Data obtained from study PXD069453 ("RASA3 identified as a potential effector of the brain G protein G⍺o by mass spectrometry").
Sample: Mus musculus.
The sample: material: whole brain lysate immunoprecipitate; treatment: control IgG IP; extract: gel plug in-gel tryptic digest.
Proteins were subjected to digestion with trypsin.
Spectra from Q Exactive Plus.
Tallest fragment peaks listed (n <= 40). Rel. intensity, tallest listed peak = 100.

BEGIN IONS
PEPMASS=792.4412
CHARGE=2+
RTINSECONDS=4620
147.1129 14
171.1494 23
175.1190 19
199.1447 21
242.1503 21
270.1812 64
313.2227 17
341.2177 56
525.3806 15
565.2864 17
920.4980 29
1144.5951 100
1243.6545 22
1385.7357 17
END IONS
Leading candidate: VVAAVSHELITSTTR (prob. 0.99)
Modifications: none
Elemental formula: C68H118N20O23
Calculated mass: 1582.8679 Da
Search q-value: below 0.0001
Protein match: Huntingtin (Htt, P42859)
Identified fragments: a2+ at 171.1494, y1+ at 175.1190, b2+ at 199.1447, internal VAA at 242.1503, b3+ at 270.1812, a4+ at 313.2227, b4+ at 341.2177, y5+ at 565.2864, y8+ at 920.4980, y10+ at 1144.5951, y11+ at 1243.6545, y13+ at 1385.7357